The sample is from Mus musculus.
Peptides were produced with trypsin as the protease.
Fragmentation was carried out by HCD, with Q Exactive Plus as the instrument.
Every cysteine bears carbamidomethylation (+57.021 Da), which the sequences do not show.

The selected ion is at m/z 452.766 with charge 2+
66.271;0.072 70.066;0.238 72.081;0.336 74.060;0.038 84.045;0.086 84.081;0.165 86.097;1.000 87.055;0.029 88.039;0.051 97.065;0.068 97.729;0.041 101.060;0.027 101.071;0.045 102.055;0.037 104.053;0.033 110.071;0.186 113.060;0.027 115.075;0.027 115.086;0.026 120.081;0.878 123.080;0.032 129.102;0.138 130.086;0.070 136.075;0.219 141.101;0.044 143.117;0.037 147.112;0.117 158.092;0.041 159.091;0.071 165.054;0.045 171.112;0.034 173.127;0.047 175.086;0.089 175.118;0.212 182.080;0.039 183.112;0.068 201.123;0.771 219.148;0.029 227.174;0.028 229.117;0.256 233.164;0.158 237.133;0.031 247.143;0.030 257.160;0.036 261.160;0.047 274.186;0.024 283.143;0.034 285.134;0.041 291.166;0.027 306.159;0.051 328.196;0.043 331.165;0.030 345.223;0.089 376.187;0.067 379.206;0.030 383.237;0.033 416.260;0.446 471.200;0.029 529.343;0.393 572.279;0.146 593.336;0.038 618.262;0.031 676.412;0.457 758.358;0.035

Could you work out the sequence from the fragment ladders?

Charge 2+ and m/z 452.766 put the neutral mass of the precursor at 903.517 Da.

y ladder as read from the C-terminus, with water plus a proton (19.018) as the base:
y1 175.118: +156.100 = R
y2 274.186: +99.068 = V
y3 345.223: +71.037 = A
y4 416.260: +71.037 = A
y5 529.343: +113.083 = L/I
y6 676.412: +147.069 = F
Difference between MH+ and the last y ion: 228.11 = a mass that would fit D + L/I, or E + V, or M + P

b fragments, read from the N-terminus, starting with one proton (1.007):
b2 229.117: +228.110 = a mass that would fit D + L/I, or E + V, or M + P
b3 376.187: +147.070 = F

Putting the steps together: {228.110}FLAAVR. This is not a full sequence. Read L as L or I.

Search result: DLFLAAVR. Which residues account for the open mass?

DL accounts for the 228.110 gap (calc. 228.111).
Peptide mass: 903.518 Da (calculated).

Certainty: secure, 99%
Peak assignments:
72.081	imm. V
86.097	imm. L/I
88.039	a1
120.081	imm. F
143.117	int AV-CO
158.092	y1-NH3
171.112	int AV
175.118	y1
201.123	a2
229.117	b2
233.164	int LF-CO
257.160	y2-NH3
261.160	int LF
274.186	y2
328.196	y3-NH3
345.223	y3
376.187	b3
416.260	y4
529.343	y5
676.412	y6